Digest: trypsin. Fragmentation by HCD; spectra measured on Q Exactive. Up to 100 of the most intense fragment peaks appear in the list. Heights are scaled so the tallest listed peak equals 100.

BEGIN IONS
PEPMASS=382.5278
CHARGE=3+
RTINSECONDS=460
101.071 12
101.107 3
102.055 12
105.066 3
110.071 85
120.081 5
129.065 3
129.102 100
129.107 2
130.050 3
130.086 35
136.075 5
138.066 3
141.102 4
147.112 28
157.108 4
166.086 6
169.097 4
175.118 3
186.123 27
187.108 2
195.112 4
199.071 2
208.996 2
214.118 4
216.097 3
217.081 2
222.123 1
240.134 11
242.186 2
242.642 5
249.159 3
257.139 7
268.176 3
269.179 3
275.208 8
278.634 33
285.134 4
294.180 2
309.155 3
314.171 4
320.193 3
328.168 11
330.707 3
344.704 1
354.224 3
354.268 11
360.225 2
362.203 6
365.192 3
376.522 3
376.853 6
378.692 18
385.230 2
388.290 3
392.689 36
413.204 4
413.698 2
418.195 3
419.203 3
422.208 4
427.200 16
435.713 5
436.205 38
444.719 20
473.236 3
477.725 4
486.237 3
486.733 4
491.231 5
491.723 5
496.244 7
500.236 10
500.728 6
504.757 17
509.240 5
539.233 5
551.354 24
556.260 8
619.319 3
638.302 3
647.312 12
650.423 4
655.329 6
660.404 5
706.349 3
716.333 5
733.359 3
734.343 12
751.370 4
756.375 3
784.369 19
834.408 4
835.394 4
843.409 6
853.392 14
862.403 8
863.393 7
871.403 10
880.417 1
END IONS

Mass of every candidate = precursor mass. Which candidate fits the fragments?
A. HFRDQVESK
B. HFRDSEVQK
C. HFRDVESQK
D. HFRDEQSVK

Option C: HFRDVESQK.

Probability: 0.99
Ions assigned:
mz,ion
147.11,y1
362.20,y3
504.76,y8^2
285.13,b2
556.26,b4
278.63,b4^2
655.33,b5
328.17,b5^2
784.37,b6
392.69,b6^2
871.40,b7
436.21,b7^2
500.24,b8^2
129.10,y1-H2O
130.09,y1-NH3
473.24,y4-H2O
496.24,y8-NH3^2
539.23,b4-NH3
638.30,b5-NH3
853.39,b7-H2O
427.20,b7-H2O^2
491.23,b8-H2O^2
491.72,b8-NH3^2
257.14,a2
756.38,a6
843.41,a7
376.52,p-H2O^3
376.85,p-NH3^3
199.07,internal ES-H2O
216.10,internal SQ
217.08,internal ES
419.20,internal FRD
101.07,imm(Q)
101.11,imm(K)
102.06,imm(E)
110.07,imm(H)
120.08,imm(F)